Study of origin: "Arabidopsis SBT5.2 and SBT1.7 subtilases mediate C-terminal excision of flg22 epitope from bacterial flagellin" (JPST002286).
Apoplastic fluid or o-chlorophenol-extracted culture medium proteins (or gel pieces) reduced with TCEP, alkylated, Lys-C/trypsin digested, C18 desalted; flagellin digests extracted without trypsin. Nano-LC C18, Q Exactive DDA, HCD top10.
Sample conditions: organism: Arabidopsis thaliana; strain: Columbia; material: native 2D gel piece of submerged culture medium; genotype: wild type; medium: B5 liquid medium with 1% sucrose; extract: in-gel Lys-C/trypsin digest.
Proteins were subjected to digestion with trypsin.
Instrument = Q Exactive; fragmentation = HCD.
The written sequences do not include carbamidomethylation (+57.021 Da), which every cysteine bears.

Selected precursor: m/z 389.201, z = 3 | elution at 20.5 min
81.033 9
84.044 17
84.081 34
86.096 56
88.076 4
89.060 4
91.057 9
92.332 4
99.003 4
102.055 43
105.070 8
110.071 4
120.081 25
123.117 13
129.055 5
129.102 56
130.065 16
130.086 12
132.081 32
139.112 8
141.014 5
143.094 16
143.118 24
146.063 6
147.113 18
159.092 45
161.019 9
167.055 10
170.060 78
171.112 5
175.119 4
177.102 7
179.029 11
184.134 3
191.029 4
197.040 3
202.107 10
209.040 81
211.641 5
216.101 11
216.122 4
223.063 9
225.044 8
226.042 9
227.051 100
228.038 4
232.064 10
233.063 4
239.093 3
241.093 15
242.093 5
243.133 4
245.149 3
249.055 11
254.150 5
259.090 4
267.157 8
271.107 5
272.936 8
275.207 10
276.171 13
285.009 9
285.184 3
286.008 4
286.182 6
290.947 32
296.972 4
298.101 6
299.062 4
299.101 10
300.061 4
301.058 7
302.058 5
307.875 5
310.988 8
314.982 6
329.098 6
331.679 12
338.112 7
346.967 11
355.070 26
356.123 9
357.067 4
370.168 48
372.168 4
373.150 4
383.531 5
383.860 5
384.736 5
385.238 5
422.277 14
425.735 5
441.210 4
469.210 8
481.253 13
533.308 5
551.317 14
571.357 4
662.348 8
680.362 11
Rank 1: WEGLEEFKK [confident, 99%]
Modifications: none | Formula: C55H80N12O16 | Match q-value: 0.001 | Residues whose order the peaks leave open: W1-E2
Explained peaks:
129.102,y1-H2O
86.096,Imm-L/I
159.092,Imm-W
102.055,Imm-E
84.081,Imm-K-NH3
120.081,Imm-F
147.113,y1
84.044,Imm-E-H2O
422.277,y3
551.317,y4
481.253,y8-H2O²⁺
130.086,y1-NH3
331.679,y5-H2O²⁺
680.362,y5
275.207,y2
662.348,y5-H2O
267.157,y4-H2O²⁺
211.641,y3²⁺
533.308,y4-H2O
425.735,y7²⁺
373.150,b3